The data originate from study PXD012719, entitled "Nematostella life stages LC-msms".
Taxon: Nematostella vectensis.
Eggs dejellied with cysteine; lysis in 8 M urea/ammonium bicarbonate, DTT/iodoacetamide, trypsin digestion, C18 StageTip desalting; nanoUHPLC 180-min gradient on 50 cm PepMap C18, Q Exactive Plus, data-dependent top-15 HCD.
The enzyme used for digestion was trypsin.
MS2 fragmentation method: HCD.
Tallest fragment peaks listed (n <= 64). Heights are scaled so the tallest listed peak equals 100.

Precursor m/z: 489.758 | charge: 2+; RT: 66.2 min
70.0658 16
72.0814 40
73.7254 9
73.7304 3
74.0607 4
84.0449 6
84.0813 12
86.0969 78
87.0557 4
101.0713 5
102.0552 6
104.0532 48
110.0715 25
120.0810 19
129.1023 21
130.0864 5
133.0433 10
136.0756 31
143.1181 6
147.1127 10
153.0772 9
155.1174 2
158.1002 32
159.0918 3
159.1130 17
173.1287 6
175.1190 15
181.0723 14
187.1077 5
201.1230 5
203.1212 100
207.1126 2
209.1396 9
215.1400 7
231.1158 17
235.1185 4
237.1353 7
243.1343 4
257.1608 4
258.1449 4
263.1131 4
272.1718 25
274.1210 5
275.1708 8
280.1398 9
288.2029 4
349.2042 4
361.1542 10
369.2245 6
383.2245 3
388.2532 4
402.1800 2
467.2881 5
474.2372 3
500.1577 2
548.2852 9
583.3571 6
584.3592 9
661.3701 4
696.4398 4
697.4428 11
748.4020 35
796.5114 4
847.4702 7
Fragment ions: 72.0814 -> imm. V | 84.0449 -> imm. Q-NH3 | 84.0813 -> imm. K-NH3 | 86.0969 -> imm. L/I | 101.0713 -> imm. Q | 104.0532 -> imm. M | 129.1023 -> y1-H2O | 130.0864 -> y1-NH3 | 133.0433 -> imm. C(cam) | 147.1127 -> y1 | 159.1130 -> int(VS-CO) | 173.1287 -> int(SL-CO) | 187.1077 -> int(VS) | 201.1230 -> int(SL) | 203.1212 -> a2 | 231.1158 -> b2 | 257.1608 -> y2-H2O | 258.1449 -> y2-NH3 | 274.1210 -> int(LC(+57.02)) | 275.1708 -> y2 | 361.1542 -> int(SLC(+57.02)) | 388.2532 -> y3 | 402.1800 -> int(C(+57.02)LQ) | 474.2372 -> int(SLC(+57.02)L) | 548.2852 -> y4 | 661.3701 -> y5 | 748.4020 -> y6 | 847.4702 -> y7
Peptide call: MVSLC(+57.02)LQK
Estimated probability: 0.99
Close rivals: n/a
Calculated mass: 977.5038 Da
Explained intensity: 59%
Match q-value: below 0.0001
From protein: non-specific serine/threonine protein kinase (NEMVEDRAFT_v1g130600, A7ST31)
Protein positions: 270-277
Species: Nematostella vectensis
Precursor neutral mass: 977.501 Da
Order not fixed by the main ion series: none